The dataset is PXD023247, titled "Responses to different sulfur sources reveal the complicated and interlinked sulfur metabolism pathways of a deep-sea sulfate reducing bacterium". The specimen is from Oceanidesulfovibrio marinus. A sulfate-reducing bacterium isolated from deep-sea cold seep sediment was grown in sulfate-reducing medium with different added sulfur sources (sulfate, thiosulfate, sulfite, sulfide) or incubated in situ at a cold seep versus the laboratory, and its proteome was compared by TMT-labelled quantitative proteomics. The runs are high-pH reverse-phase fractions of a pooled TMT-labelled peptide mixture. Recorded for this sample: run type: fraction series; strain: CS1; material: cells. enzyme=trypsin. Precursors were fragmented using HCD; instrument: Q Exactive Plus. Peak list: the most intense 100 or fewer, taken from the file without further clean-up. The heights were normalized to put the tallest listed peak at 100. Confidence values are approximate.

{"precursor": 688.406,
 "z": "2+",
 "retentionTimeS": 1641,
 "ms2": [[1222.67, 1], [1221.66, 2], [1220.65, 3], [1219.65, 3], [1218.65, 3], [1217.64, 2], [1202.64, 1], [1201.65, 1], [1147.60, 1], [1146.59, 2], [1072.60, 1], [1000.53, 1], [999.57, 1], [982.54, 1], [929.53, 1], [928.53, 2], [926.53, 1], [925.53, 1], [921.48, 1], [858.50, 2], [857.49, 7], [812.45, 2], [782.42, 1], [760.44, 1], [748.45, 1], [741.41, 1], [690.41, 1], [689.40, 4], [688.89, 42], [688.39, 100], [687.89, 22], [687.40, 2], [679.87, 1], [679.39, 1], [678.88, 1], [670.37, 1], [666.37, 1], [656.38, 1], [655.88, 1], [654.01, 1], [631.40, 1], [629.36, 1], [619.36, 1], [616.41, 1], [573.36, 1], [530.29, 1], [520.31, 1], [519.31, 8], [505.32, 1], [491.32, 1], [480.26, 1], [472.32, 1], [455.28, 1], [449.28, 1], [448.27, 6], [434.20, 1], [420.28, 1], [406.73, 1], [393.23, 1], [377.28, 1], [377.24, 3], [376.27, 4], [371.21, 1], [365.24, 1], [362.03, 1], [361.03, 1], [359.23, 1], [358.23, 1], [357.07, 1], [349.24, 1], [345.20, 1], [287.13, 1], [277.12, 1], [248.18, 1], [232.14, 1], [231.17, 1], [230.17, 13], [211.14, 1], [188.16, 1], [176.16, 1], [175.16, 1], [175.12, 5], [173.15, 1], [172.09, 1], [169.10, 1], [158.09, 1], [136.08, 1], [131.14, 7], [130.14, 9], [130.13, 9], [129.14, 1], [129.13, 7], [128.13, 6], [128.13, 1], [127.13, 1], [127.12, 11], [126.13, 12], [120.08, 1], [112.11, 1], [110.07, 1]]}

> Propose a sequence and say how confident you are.
(+229.16)-FAAPAPSEK(+229.16)
Assignment confidence: high, 99%

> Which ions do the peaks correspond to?
imm. F (120.08) | tag reporter (126.13) | tag reporter (127.12) | tag reporter (127.13) | tag reporter (128.13) | tag reporter (128.13) | tag reporter (129.13) | tag reporter (129.14) | tag reporter (130.13) | tag reporter (130.14) | tag reporter (131.14) | intact tag (230.17) | intact tag iso1 (231.17) | y4++ (345.20) | a1 (349.24) | y1 (376.27) | b1 (377.24) | y1 iso1 (377.28) | a2 (420.28) | b2 (448.27) | b2 iso1 (449.28) | a3 (491.32) | y2 (505.32) | b3 (519.31) | b3 iso1 (520.31) | y5 (760.44) | y6 (857.49) | y6 iso1 (858.50) | y7 (928.53) | y7 iso1 (929.53) | y8 (999.57) | b8 (1000.53)

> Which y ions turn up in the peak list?
y1, y2, y4, y5, y6, y7 and y8.

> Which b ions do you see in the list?
b1, b2, b3 and b8.